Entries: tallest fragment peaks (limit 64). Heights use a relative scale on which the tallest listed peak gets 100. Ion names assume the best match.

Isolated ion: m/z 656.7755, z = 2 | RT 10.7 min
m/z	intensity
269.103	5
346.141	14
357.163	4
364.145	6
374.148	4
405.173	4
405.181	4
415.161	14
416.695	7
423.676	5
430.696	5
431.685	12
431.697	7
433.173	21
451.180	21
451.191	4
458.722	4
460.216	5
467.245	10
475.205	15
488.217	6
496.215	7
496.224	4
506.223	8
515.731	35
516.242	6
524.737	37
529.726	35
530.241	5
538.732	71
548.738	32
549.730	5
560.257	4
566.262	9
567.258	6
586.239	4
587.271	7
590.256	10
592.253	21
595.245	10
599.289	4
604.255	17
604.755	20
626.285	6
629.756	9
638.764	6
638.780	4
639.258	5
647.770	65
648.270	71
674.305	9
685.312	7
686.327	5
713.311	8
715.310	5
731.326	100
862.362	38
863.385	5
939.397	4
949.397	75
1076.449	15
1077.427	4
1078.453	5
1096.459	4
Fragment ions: 374.148 (y3); 587.271 (y5); 674.305 (y6); 731.326 (y7); 862.362 (y8); 431.685 (y8++); 949.397 (y9); 475.205 (y9++); 1096.459 (y10); 548.738 (y10++); 592.253 (y11++); 364.145 (b3); 451.180 (b4); 939.397 (b9); 1076.449 (b10); 538.732 (b10++); 604.255 (b11++); 713.311 (y7-H2O); 357.163 (y7-H2O++); 1078.453 (y10-H2O); 346.141 (b3-H2O); 433.173 (b4-H2O); 529.726 (b10-H2O++); 595.245 (b11-H2O++); 647.770 (prec-H2O++); 648.270 (prec-NH3++); 604.755 (b11++ isotope)
Match: ESFSMGSRGHMS
Conf.: confident, 99%
Calculated monoisotopic mass: 1311.5336 Da | Bonds covered: 10 of 11 | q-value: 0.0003 | From protein: Seminal vesicle secretory protein 4 (Svs4, P18419) | Taxon: Mus musculus

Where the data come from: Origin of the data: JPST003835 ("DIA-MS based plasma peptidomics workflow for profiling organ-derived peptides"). Origin (species): Mus musculus. The sample: material: muscle; extract: endogenous peptide extract. The spectra come from peptides that were not subjected to protease digestion. Which instrument? timsTOF HT.